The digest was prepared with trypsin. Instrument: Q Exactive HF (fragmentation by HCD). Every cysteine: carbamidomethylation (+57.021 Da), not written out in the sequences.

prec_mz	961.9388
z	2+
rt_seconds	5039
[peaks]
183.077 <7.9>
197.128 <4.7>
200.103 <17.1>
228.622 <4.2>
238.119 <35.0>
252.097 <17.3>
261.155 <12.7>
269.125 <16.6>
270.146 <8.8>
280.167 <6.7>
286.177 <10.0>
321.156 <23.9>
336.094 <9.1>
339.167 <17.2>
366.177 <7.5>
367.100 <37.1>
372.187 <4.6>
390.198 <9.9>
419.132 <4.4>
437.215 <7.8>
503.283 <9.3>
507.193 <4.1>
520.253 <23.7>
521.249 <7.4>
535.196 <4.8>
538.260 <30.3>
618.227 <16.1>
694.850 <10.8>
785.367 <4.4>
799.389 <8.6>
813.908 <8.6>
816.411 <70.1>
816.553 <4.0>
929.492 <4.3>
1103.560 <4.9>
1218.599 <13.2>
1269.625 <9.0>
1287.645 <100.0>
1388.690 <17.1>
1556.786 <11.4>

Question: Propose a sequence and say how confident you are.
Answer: AQS[Phospho]PATPSSSLPTDIENK - 99%

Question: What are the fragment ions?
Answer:
y2	261.16
y3	390.20
y4	503.28
y7	816.41
y8	929.49
y10	1103.56
y12	1287.65
y13	1388.69
y13²⁺	694.85
y15	1556.79
b2	200.10
b3	367.10
b5	535.20
y3-H2O	372.19
y7-NH3	799.39
y12-H2O	1269.63
b2-NH3	183.08
b3-H3PO4	269.13
b4-H3PO4	366.18
b5-H3PO4	437.22
b6-H3PO4	538.26
b6-H2O	618.23
a5	507.19
int. PAT	270.15
int. S[Phospho]PA	336.09

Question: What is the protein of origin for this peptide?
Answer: Poly(U)-binding-splicing factor rnp-6 (rnp-6, Q9N3S4), residues 345 to 362.

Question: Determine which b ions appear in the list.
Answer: b2, b3 and b5.